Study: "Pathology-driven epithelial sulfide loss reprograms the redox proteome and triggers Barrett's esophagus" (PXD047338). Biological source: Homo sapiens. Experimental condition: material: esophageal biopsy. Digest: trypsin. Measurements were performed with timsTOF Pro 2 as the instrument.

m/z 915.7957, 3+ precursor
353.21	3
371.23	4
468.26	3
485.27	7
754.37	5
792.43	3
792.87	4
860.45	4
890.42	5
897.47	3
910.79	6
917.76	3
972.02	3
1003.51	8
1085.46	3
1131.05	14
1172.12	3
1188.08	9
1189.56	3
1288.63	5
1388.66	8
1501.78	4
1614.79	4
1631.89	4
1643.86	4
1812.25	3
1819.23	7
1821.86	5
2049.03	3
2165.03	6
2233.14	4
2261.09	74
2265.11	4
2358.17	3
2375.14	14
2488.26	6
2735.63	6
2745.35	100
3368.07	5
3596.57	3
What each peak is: 890.42 y8; 1003.51 y9; 1501.78 y13; 2261.09 y19; 1131.05 y19^2; 2375.14 y20; 1188.08 y20^2; 2488.26 y21; 371.23 b4; 485.27 b5; 1614.79 b14; 2358.17 y20-NH3; 353.21 b4-H2O; 2745.35 precursor
Best match: GISLNPEQW(kyn)SQLKEQISDIDDAVR
How sure: very low
Precursor neutral mass: 2744.365 Da